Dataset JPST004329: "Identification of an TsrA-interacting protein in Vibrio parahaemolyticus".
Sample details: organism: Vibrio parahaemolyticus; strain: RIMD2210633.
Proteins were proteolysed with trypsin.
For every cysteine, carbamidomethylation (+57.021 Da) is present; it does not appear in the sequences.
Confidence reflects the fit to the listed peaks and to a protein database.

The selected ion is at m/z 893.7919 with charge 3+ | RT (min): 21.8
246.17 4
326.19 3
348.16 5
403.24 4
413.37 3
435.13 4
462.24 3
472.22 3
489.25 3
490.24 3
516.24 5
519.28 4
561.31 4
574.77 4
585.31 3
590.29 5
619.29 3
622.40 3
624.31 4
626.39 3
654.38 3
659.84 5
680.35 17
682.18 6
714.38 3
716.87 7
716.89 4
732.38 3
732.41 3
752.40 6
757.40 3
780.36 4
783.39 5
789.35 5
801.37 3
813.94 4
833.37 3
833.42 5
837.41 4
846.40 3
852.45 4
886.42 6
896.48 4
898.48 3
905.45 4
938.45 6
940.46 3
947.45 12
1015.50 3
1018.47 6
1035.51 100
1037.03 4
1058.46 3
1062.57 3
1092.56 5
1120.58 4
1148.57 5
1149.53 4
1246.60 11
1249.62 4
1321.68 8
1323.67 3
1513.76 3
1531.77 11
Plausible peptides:
* AAAFEGALTDAEVLATLPTYDEAIAR, 90%
Mods: none; Molecular formula: C119H187N29O41; Theoretical neutral mass: 2678.3439 Da; Mass error: +3.7 ppm; Intensity explained: 40%; Bond coverage: 8 of 25; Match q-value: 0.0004
Fragment ions:
b5-H2O	472.22
b5	490.24
y7	837.41
y8	938.45
b10	947.45
y9	1035.51
b13	1246.60
y11	1249.62
b16-H2O	1513.76
b16	1531.77